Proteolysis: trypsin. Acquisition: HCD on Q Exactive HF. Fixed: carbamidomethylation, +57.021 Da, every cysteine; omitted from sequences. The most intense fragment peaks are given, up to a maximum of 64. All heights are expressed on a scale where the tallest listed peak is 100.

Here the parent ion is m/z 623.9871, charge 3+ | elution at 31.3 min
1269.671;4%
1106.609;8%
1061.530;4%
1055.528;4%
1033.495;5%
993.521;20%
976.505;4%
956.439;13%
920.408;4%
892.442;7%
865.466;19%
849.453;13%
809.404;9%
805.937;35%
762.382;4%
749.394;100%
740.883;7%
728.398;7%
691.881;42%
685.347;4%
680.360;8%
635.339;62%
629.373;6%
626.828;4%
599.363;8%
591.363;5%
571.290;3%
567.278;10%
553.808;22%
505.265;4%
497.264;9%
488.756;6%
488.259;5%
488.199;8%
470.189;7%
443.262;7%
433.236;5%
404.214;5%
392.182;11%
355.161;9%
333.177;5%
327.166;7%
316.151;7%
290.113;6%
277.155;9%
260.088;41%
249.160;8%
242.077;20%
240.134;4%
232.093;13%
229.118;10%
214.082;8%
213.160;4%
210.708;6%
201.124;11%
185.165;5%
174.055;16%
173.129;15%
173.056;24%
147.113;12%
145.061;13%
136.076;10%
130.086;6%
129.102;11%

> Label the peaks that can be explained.
  129.102 y1-H2O
  130.086 y1-NH3
  136.076 immonium Y
  145.061 a2
  147.113 y1
  173.056 b2
  201.124 y2-NH3
  229.118 internal LD
  232.093 a3
  242.077 b3-H2O
  249.160 internal IY-CO
  260.088 b3
  277.155 internal IY
  316.151 internal SLD
  355.161 b4-H2O
  392.182 internal DIY
  433.236 y8++
  443.262 y5
  470.189 b5-H2O
  488.199 b5
  488.259 y9-H2O++
  488.756 y9-NH3++
  497.264 y9++
  505.265 internal LDIY
  553.808 y10++
  599.363 y6
  626.828 y11-NH3++
  635.339 y11++
  691.881 y12++
  740.883 y13-NH3++
  749.394 y13++
  805.937 y14++
  849.453 y15++
  865.466 y8
  976.505 y9-NH3
  993.521 y9
  1106.609 y10
  1269.671 y11

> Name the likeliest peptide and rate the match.
DGSLDIYIQHERPAGAK
Confidence: firm, 99%

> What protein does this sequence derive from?
DUF1254 domain-containing protein (H16_B1582, Q0K0V5), residues 416 to 432.

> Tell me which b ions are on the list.
b2, b3 and b5.

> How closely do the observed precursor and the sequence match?
+0.7 ppm, based on a calculated m/z of 623.9866.